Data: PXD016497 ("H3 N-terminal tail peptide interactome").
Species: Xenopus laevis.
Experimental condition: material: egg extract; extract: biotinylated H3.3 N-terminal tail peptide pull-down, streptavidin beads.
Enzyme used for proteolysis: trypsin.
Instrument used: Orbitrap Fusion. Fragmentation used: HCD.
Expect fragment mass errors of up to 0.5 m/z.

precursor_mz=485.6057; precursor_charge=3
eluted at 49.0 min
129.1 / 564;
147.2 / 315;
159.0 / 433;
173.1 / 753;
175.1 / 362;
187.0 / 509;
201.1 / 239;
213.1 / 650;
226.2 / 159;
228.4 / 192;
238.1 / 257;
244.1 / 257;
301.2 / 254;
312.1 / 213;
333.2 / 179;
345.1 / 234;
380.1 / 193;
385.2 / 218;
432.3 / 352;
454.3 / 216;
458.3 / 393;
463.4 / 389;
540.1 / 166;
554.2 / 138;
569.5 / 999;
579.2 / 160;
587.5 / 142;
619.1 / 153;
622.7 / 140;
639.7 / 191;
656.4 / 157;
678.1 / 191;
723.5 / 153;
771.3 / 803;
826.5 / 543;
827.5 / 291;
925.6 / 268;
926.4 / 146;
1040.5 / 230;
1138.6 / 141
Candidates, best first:
#1 VSMPDVGLNLKGPK (prob. 99%)
Mods: none
Chemical formula: C64H111N17O19S
Mass error: -0.7 ppm
Matched intensity: 48%
Backbone bonds with an ion: 10 of 13
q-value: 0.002
Precursor neutral mass: 1453.795 Da
What each peak is:
129.1 y1-H2O+
147.2 y1+
159.0 a2+
187.0 b2+
226.2 y2-H2O+
244.1 y2+
301.2 y3+
380.1 y11+++
385.2 y7++
463.4 y9++
569.5 y11++
656.4 y6+
826.5 y8+
827.5 y8+ isotope
925.6 y9+
926.4 y9+ isotope
1040.5 y10+